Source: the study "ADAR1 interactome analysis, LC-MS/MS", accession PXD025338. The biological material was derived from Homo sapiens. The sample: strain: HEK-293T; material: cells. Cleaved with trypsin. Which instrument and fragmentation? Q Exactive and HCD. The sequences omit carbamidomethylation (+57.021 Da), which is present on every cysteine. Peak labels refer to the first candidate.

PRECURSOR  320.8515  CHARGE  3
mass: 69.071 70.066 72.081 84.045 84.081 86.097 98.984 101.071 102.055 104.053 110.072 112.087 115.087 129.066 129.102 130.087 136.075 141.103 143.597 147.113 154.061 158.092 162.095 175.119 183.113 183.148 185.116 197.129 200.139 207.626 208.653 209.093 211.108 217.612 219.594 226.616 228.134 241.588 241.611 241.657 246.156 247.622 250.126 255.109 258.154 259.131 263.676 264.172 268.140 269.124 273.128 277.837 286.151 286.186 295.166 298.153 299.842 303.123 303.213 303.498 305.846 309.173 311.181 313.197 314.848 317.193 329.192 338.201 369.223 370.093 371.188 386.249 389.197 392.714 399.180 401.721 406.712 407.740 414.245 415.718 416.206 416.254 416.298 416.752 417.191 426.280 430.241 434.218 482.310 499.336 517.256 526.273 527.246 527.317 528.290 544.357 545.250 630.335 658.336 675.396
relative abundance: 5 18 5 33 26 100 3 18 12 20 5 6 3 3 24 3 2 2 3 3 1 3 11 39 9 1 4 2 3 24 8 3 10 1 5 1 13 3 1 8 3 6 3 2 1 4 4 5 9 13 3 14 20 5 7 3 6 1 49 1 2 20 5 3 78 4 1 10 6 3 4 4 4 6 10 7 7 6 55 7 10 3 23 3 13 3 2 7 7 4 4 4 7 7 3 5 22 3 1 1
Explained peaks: 84.045 is Imm-E-H2O; 84.081 is Imm-K-NH3; 86.097 is Imm-L/I; 101.071 is Imm-Q; 102.055 is a1; 104.053 is Imm-M; 112.087 is Imm-R-NH3; 143.597 is y2-NH3++; 158.092 is y1-NH3; 175.119 is y1; 200.139 is y3-NH3++; 208.653 is y3++; 258.154 is a2; 268.140 is b2-H2O; 269.124 is b2-NH3; 273.128 is b4++; 277.837 is y6+++; 286.151 is b2; 286.186 is y2-NH3; 303.213 is y2; 314.848 is prec-H2O+++; 338.201 is y5++; 389.197 is a3; 399.180 is b3-H2O; 407.740 is y6-NH3++; 416.206 is internal-RMQ; 416.254 is y6++; 416.298 is y3; 417.191 is b3; 517.256 is a4; 544.357 is y4; 545.250 is b4; 630.335 is a5; 658.336 is b5; 675.396 is y5
Suggested sequence: ERMQIKR
Match confidence: 0.99
Mods: none; Chemical formula: C39H73N15O11S; Calculated mass: 959.5335 Da; Share of listed intensity explained: 59%; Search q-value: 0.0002; Taxon: Homo sapiens